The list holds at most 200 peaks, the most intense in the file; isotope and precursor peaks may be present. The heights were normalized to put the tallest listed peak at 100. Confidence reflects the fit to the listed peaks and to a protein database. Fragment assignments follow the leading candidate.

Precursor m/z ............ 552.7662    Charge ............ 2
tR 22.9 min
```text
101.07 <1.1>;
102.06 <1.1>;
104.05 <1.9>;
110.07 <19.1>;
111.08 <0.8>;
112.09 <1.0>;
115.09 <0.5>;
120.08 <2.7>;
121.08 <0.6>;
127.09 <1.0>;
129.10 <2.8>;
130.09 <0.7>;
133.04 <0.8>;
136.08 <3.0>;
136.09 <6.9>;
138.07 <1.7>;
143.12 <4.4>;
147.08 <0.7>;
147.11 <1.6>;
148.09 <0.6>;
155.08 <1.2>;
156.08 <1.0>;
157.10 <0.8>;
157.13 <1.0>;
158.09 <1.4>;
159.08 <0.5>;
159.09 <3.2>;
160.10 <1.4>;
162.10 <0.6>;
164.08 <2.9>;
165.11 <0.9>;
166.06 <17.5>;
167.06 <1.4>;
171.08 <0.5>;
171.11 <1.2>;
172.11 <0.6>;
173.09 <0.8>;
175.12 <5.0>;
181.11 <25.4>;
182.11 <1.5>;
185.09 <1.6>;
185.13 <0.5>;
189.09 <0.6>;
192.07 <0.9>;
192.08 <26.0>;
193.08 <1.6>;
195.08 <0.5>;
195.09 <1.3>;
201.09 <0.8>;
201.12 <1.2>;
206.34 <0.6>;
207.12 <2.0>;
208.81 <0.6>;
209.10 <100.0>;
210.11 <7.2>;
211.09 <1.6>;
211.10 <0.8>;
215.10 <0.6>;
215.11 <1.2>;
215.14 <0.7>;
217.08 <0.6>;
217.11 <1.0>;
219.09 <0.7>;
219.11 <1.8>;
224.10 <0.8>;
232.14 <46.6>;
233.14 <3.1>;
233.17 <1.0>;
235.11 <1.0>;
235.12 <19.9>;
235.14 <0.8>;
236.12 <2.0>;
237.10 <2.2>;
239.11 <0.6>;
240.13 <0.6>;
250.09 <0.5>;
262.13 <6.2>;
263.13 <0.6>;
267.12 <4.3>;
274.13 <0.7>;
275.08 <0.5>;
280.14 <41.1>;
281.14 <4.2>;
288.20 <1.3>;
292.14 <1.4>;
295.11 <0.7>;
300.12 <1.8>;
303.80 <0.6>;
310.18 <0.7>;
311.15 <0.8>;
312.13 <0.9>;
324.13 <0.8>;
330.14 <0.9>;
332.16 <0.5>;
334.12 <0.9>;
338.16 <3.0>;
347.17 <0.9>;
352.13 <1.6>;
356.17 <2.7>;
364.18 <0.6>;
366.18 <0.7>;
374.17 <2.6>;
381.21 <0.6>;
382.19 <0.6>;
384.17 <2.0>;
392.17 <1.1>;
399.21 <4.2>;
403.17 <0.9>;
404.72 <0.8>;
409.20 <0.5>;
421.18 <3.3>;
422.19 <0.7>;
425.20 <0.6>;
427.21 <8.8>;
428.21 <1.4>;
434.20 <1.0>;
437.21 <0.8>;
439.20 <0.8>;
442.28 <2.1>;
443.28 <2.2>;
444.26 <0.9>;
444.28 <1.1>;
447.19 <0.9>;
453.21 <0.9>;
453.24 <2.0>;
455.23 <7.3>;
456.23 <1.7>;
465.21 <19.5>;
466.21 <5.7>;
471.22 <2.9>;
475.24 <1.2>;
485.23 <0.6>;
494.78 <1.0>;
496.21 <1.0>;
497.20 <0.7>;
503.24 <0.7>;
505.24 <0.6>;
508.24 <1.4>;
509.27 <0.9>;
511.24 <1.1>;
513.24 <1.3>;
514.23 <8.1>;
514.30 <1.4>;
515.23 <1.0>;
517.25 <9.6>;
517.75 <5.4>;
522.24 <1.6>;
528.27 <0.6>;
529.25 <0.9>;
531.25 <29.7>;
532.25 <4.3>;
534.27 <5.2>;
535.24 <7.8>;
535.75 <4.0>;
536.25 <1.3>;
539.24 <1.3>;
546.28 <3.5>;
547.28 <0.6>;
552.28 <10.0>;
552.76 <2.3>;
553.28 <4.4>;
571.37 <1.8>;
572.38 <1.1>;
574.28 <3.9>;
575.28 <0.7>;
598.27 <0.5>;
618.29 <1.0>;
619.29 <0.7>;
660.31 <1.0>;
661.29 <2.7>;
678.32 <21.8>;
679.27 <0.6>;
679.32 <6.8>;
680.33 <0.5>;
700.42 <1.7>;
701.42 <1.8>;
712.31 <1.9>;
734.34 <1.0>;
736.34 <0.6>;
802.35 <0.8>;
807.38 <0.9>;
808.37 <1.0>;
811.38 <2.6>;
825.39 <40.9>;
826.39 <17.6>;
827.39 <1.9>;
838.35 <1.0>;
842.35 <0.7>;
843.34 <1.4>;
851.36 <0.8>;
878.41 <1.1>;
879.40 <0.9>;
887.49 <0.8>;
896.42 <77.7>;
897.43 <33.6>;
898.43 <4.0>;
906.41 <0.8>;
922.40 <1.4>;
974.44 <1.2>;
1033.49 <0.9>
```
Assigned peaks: 110.07 -> imm. H, 111.08 -> imm. H iso1, 112.09 -> imm. R-NH3, 120.08 -> imm. F, 121.08 -> imm. F iso1, 157.10 -> internal PS-CO, 158.09 -> y1-NH3, 175.12 -> y1, 181.11 -> a2, 182.11 -> a2 iso1, 185.09 -> internal PS, 209.10 -> b2, 210.11 -> b2 iso1, 215.11 -> y2-NH3, 219.11 -> internal AF, 232.14 -> y2, 233.14 -> y2 iso1, 262.13 -> b3-H2O, 263.13 -> b3-H2O iso1, 280.14 -> b3, 281.14 -> b3 iso1, 300.12 -> internal PSD, 330.14 -> y3-NH3, 332.16 -> internal FPS, 347.17 -> y3, 356.17 -> internal HAF, 366.18 -> internal AFF, 399.21 -> a4, 409.20 -> b4-H2O, 427.21 -> b4, 428.21 -> b4 iso1, 434.20 -> y4, 503.24 -> internal HAFF, 508.24 -> y9-H2O^2+, 513.24 -> y5-H2O, 514.23 -> y5-NH3, 515.23 -> y5-NH3 iso1, 517.25 -> y9^2+, 517.75 -> y9^2+ iso1, 531.25 -> y5, 532.25 -> y5 iso1, 546.28 -> a5, 547.28 -> a5 iso1, 574.28 -> b5, 575.28 -> b5 iso1, 660.31 -> y6-H2O, 661.29 -> y6-NH3, 678.32 -> y6, 679.32 -> y6 iso1, 680.33 -> y6 iso2, 807.38 -> y7-H2O, 808.37 -> y7-NH3, 825.39 -> y7, 826.39 -> y7 iso1, 827.39 -> y7 iso2, 878.41 -> y8-H2O, 879.40 -> y8-NH3, 896.42 -> y8, 897.43 -> y8 iso1, 898.43 -> y8 iso2, 1033.49 -> y9
Candidate sequences:
1. AHAFFPSDGR, probability 99%
Modified residues: none
Calculated monoisotopic mass: 1103.5148 Da
Observed mass: 1103.518 Da
Cleavage: one end was not made by the enzyme
Order not shown by the fragments: none

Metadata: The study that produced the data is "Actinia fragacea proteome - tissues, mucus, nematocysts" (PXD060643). The sample under study is from Actinia fragacea. Sample conditions: extract: SDT buffer protein extract, trypsin digest. Peptides were produced with trypsin as the protease. Instrument used: Q Exactive HF. Fragmentation used: HCD.